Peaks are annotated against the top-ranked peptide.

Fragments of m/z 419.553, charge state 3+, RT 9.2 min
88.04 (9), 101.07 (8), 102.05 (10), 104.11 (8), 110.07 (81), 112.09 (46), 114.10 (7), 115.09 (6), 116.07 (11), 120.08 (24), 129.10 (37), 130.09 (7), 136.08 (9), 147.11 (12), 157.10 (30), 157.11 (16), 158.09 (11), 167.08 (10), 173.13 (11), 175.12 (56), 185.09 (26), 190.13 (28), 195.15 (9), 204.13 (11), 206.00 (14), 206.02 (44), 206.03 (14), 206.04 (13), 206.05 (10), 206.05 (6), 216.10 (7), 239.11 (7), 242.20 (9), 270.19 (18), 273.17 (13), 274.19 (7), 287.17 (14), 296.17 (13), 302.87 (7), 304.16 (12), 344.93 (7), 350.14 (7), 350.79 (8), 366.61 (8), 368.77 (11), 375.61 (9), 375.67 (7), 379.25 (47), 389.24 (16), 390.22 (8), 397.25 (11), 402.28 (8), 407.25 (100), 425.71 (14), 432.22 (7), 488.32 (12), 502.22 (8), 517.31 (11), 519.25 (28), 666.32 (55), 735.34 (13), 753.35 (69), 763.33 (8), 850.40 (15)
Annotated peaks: 407.25 is b_3; 110.07 is immonium H; 753.35 is y_6; 175.12 is y_1; 666.32 is y_5; 379.25 is a_3; 112.09 is immonium R-NH3; 157.10 is internal-PS-CO; 519.25 is y_4; 185.09 is internal-PS; 120.08 is immonium F; 270.19 is b_2; 389.24 is b_3-H2O; 157.11 is y_1-H2O; 850.40 is y_7; 425.71 is y_7^2; 287.17 is b_5-H2O^2; 296.17 is b_5^2; 735.34 is y_6-H2O; 304.16 is y_2; 204.13 is b_3^2; 158.09 is y_1-NH3; 102.05 is immonium E; 167.08 is internal-PS-H2O; 242.20 is a_2; 101.07 is immonium Q; 390.22 is b_3-NH3; 502.22 is y_4-NH3; 216.10 is internal-SQ; 432.22 is y_3
Candidate: RIHPSFSQER, 0.99
PTMs: none
Elemental formula: C54H85N19O16
Calculated monoisotopic mass: 1255.6422 Da
Matched intensity: 66%
Bonds covered: 8 of 9
Observed mass: 1255.637 Da

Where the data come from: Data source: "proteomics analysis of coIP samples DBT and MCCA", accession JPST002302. Origin (species): Mus musculus. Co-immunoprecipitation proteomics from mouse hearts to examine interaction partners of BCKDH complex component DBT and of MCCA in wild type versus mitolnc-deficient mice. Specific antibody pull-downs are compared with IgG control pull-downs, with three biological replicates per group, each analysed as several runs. Sample details: genotype: wild type; treatment: anti-DBT antibody pull-down. The protease here was trypsin. Fragment spectra were generated by HCD and measured on Q Exactive.